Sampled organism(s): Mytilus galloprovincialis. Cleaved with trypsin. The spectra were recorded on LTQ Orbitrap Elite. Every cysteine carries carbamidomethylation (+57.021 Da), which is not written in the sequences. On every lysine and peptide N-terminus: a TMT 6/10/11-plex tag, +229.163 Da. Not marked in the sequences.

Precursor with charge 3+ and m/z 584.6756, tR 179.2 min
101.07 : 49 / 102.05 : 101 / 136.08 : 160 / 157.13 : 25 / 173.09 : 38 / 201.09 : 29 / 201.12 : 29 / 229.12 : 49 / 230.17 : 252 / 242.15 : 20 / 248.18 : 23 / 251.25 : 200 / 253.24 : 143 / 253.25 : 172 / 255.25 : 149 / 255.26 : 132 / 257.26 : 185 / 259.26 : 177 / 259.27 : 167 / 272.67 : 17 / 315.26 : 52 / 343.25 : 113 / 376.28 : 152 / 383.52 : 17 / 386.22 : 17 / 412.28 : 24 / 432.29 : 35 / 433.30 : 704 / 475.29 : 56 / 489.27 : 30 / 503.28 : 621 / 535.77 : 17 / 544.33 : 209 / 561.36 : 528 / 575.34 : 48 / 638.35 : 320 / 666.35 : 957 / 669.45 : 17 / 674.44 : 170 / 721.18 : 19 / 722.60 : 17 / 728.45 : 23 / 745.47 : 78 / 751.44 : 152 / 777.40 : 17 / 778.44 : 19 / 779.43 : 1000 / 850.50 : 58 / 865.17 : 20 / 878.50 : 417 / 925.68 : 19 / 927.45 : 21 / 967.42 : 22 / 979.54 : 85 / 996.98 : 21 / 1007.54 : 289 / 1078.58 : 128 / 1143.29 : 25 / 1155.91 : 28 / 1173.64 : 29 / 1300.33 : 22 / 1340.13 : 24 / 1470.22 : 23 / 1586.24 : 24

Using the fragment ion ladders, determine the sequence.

From precursor m/z 584.6756 and charge 3+, the neutral mass comes to 1751.005 Da.

y ions read from the C-terminal end; the starting point is water plus a proton (19.018):
y1 376.28: +357.26 = K(+229.16)
y2 433.30: +57.02 = G
y3 561.36: +128.06 = Q
y4 674.44: +113.08 = L/I
y5 745.47: +71.03 = A
Last y ion to MH+: 1006.54 = a gap (residues unknown)

From the N-terminus, the b series, with one proton (1.007) as its origin:
b1 343.25: +342.24 = L/I with the terminal +229.16
b2 503.28: +160.03 = C(+57.02)
b3 666.35: +163.07 = Y
b4 779.43: +113.08 = L/I
b5 878.50: +99.07 = V
b6 1007.54: +129.04 = E
b7 1078.58: +71.04 = A

The spectrum is assigned to LCYLVEALQGK, calculated mass 1751.006 Da. The masses do not tell L from I, so that choice is not read from the ladders.

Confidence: 99%
Assigned peaks:
m/z 101.07: imm(Q)
m/z 102.05: imm(E)
m/z 136.08: imm(Y)
m/z 173.09: internal EA-28
m/z 201.09: internal EA
m/z 201.12: internal VE-28
m/z 229.12: internal VE
m/z 230.17: cleaved tag
m/z 242.15: internal LQ
m/z 272.67: y3-17(2+)
m/z 315.26: a1
m/z 343.25: b1
m/z 376.28: y1
m/z 433.30: y2
m/z 475.29: a2
m/z 503.28: b2
m/z 544.33: y3-17
m/z 561.36: y3
m/z 638.35: a3
m/z 666.35: b3
m/z 674.44: y4
m/z 728.45: y5-17
m/z 745.47: y5
m/z 751.44: a4
m/z 779.43: b4
m/z 850.50: a5
m/z 878.50: b5
m/z 979.54: a6
m/z 1007.54: b6
m/z 1078.58: b7
m/z 1173.64: b8-18